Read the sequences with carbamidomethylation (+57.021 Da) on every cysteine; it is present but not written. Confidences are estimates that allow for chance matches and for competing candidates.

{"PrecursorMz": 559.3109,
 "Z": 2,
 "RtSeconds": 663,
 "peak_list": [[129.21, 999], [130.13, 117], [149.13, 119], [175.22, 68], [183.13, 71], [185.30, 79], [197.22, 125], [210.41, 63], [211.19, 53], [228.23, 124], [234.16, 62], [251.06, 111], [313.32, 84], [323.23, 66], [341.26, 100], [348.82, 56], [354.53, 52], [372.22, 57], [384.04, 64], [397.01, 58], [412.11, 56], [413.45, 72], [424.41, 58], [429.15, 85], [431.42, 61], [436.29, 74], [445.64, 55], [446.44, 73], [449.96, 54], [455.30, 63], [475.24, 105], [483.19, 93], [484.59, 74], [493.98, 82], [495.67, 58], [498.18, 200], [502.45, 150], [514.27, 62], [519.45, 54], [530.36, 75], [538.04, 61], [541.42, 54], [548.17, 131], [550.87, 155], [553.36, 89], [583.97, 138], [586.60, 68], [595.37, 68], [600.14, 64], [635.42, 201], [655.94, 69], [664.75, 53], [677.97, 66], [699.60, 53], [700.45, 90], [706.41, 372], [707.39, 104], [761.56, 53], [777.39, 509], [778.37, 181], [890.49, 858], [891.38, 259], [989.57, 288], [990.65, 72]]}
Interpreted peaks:
175.22	y1
228.23	b2
313.32	a3
323.23	b3-H2O
341.26	b3
475.24	y5
635.42	y6
700.45	b7
706.41	y7
707.39	y7 isotope
777.39	y8
778.37	y8 isotope
890.49	y9
891.38	y9 isotope
989.57	y10
990.65	y10 isotope
Putative IDs:
#1 KVIAACGGSVR (0.99)
Modified residues: only the fixed ones
Formula: C46H84N16O14S
Cleavages seen: 8 of 10
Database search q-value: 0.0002
Order not shown by the fragments: G8-V10

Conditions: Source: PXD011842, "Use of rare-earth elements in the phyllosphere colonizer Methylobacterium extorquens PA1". The sample under study is from Methylorubrum extorquens PA1. The sample: strain: PA1; material: bacterial cells. Proteins were proteolysed with trypsin. Instrument and fragmentation method: Orbitrap Fusion, HCD. MS2 resolution: low (0.5 m/z tolerance).